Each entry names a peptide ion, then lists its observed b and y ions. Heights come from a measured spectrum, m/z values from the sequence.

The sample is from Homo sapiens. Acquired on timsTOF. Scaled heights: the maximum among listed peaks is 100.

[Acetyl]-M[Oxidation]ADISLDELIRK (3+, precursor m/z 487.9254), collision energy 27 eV
303.214 / 67 "y2"
416.298 / 70 "y3"
529.382 / 60 "y4"
658.425 / 100 "y5"
773.452 / 25 "y6"
804.344 / 44 "b7"
933.387 / 18 "b8"
1046.471 / 53 "b9"

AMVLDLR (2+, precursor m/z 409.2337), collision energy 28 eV
203.085 / 4 "b2"
288.203 / 67 "y2"
302.153 / 7 "b3"
403.230 / 14 "y3"
516.314 / 75 "y4"
615.382 / 100 "y5"
746.423 / 20 "y6"

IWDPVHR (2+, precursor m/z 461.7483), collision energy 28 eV
300.171 / 12 "b2"
312.178 / 12 "y2"
411.246 / 15 "y3"
415.198 / 9 "b3"
508.299 / 100 "y4"
623.326 / 34 "y5"
748.378 / 7 "b6"
809.405 / 45 "y6"

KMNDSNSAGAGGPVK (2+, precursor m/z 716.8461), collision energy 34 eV
343.234 / 100 "y3"
457.277 / 61 "y5"
489.213 / 90 "b4"
528.314 / 59 "y6"
576.245 / 53 "b5"
585.336 / 93 "y7"
857.448 / 75 "y10"
944.480 / 65 "y11"
1090.458 / 54 "b12"
1173.549 / 57 "y13"
1286.579 / 80 "b14"
1304.590 / 49 "y14"